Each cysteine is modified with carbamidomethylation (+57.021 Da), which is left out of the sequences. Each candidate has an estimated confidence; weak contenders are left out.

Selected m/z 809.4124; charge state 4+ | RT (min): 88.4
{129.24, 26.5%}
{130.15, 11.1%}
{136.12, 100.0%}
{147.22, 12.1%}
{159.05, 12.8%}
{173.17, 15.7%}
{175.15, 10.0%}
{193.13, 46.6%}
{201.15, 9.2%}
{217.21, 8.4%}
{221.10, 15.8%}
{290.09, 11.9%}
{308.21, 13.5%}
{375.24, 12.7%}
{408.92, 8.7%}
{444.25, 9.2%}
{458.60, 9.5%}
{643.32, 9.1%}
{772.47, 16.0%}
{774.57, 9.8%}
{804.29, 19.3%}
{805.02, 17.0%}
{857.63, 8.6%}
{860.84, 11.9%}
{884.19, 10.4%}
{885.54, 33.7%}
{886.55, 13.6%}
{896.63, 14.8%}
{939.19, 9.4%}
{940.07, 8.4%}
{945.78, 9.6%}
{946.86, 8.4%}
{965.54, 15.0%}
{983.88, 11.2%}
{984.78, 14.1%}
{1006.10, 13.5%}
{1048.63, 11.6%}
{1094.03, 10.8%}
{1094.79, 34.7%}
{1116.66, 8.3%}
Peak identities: y(1) +R at 175.15; y(3) +LR at 444.25; y(7) at 774.57; y(17)²⁺ at 860.84; b(9) at 772.47; b(10) +L at 885.54; y(5)-NH3 or b(14)²⁺ at 643.32; p-H2O⁴⁺ at 805.02; b(10) 13C at 886.55
Best candidate: STVAAALTGLSEPSAGTATLDGADVFGGGSELRR
Probability correct: 0.50
Next best: anything else (0.50)

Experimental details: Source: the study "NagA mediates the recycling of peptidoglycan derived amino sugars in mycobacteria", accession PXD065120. Sample from Mycolicibacterium smegmatis. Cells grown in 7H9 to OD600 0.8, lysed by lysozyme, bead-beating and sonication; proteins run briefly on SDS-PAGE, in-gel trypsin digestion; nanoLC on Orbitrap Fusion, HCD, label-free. Sample conditions: material: whole cells; medium: Middlebrook 7H9; time: mid-exponential phase (OD600 0.8); genotype: wild type. For digestion, trypsin was used. The instrument in this experiment was Orbitrap Fusion. Fragments were measured at unit resolution, so match them within 0.5 m/z.